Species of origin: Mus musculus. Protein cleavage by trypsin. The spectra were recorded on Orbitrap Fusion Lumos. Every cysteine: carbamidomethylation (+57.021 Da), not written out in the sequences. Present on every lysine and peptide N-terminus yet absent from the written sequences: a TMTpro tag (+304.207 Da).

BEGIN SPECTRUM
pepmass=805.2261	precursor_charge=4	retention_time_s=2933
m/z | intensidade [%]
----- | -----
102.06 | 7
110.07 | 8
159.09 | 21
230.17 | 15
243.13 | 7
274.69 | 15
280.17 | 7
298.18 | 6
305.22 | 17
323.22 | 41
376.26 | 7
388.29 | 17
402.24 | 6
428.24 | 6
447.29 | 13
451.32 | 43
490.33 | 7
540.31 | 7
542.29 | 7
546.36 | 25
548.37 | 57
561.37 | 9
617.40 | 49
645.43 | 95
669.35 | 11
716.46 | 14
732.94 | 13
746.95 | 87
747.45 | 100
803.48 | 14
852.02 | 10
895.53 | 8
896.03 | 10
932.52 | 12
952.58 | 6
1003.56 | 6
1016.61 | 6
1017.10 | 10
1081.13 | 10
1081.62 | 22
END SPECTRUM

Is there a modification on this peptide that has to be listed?
No reportable modification.

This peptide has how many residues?
A total of 22 residues.

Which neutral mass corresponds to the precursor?
The value is 3216.875 Da, the product of (m/z − 1.00728) and 4.

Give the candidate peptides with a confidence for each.
AAVAWEAGKPLSIEEIEVAPPK, 0.99

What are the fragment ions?
imm E = 102.06; imm W = 159.09; internal IE = 243.13; y_2^2+ = 274.69; internal PLS-18 = 280.17; internal PLS = 298.18; whole tag = 305.22; y_3^2+ = 323.22; b_1 = 376.26; b_2 = 447.29; y_1 = 451.32; internal GK = 490.33; internal PLSIE = 540.31; b_3 = 546.36; y_2 = 548.37; internal AGK = 561.37; b_4 = 617.40; y_3 = 645.43; internal PLSIEE = 669.35; y_4 = 716.46; b_9^2+ = 746.95; b_9^2+ isotope = 747.45; b_5 = 803.48; b_11^2+ = 852.02; b_12^2+ = 895.53; b_12^2+ isotope = 896.03; b_6 = 932.52; b_7 = 1003.56

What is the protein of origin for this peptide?
Alcohol dehydrogenase class-3 (Adh5, P28474), residues 10 to 31.

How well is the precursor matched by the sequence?
The m/z calculates to 805.2218, so the error is +5.4 ppm.